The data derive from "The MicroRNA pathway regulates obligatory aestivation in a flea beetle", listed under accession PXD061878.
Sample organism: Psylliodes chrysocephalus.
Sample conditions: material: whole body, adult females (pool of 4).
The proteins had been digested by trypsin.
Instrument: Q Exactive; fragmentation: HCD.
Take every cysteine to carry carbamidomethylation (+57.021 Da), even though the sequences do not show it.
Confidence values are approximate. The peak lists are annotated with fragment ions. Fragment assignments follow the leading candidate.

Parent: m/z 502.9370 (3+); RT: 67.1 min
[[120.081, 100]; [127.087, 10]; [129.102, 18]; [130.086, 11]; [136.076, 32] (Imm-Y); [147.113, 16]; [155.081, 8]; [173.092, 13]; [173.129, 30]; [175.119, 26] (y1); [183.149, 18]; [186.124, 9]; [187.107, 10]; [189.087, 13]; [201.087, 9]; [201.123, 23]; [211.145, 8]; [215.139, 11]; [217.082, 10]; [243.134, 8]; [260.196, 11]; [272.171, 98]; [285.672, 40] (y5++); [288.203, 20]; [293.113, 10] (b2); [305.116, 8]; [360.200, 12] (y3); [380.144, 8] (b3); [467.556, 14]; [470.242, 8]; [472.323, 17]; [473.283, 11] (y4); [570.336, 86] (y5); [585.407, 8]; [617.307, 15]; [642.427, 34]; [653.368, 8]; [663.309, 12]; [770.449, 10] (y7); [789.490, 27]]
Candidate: YESILMSLPLNAR
P(correct): 99%
PTMs: none
Formula: C67H111N17O20S
Error: -1.3 ppm
Bond coverage: 7 of 12
Protein: coproporphyrinogen oxidase (PSYICH_LOCUS5007, A0A9P0CPK1)
Position in protein: 329-341
Organism: Psylliodes chrysocephalus
Observed mass: 1505.789 Da
Stretches of unproven order: Y1-E2, I4-M6, S7-L8, N11-A12